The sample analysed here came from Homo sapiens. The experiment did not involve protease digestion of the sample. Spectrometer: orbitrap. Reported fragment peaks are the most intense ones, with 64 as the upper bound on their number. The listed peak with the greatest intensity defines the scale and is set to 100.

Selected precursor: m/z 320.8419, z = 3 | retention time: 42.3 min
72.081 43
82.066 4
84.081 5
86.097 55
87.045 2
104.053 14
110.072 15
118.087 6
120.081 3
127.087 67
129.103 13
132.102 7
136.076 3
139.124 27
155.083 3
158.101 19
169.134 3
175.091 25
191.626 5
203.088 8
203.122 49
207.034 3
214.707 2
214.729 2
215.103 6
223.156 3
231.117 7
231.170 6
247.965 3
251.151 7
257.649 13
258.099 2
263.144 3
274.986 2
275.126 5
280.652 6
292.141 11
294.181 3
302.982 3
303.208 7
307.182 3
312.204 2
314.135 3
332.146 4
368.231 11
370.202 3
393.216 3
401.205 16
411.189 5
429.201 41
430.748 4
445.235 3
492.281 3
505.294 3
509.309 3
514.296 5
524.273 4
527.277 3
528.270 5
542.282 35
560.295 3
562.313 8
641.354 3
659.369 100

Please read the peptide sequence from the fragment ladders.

The precursor sits at m/z 320.8419 with charge 3+, so the neutral mass is 959.504 Da.

y ions: C-terminus first, starting mass water plus a proton (19.018):
y1 118.087: +99.069 = V
y2 231.170: +113.083 = L/I
y3 368.231: +137.061 = H
y4 505.294: +137.063 = H
y5 562.313: +57.019 = G
y6 659.369: +97.056 = P
Last y -> MH+ (whole peptide): 301.14 = a gap of unknown composition

That gives (301.14 Da)PGHHLV; these steps do not settle the rest. L stands for leucine or isoleucine, which have the same mass.

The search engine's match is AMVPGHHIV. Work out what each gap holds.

301.14 Da is AMV, whose residues add up to 301.146.
Calculated mass 959.501 Da; observed 959.504 Da.

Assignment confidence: firm
Labelled peaks: 659.369 is y6; 86.097 is L/I immonium; 72.081 is V immonium; 429.201 is internal PGHH; 542.282 is internal PGHHI; 175.091 is a2; 110.072 is H immonium; 104.053 is M immonium; 368.231 is y3; 292.141 is internal PGH; 203.088 is b2; 562.313 is y5; 231.170 is y2; 118.087 is y1; 332.146 is internal GHH; 505.294 is y4; 445.235 is y8^2+